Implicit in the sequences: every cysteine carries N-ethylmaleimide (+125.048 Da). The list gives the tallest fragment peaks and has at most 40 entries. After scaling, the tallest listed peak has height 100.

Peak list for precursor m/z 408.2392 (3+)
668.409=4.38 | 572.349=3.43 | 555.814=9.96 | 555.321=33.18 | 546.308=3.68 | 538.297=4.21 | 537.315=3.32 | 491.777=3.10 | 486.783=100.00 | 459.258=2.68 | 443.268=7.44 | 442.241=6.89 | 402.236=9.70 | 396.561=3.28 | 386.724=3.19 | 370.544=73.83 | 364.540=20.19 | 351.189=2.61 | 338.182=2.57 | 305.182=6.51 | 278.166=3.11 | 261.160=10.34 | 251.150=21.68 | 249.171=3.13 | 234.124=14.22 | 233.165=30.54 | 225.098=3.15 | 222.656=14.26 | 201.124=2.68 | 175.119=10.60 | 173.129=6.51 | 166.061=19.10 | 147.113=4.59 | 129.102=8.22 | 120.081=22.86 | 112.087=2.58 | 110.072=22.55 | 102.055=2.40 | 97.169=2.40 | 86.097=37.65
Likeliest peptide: IHSIQAELRR
Confidence in the match: 0.99
Molecular formula: C52H91N19O15
Monoisotopic mass: 1221.6942 Da
Intensity explained: 59%
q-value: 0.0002
Observed mass: 1221.696 Da
Stretches of unproven order: Q5-E7, L8-R9
Labelled peaks:
486.783,y8^2
370.544,y9^3
86.097,imm L/I
110.072,imm H
251.150,b2
222.656,y3^2
175.119,y1
402.236,parent-H2O^3
443.268,y7^2
173.129,SI-CO internal
546.308,y9-H2O^2
386.724,y6^2
225.098,HS internal
201.124,SI internal
112.087,imm R-NH3
338.182,b3
102.055,imm E

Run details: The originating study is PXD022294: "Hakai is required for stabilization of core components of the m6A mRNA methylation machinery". Biological source: Drosophila melanogaster. Sample conditions: strain: S2R+; material: cells; genotype: control knockdown (lacZ dsRNA). Proteins were subjected to digestion with trypsin. Instrument and fragmentation method: Q Exactive Plus, HCD.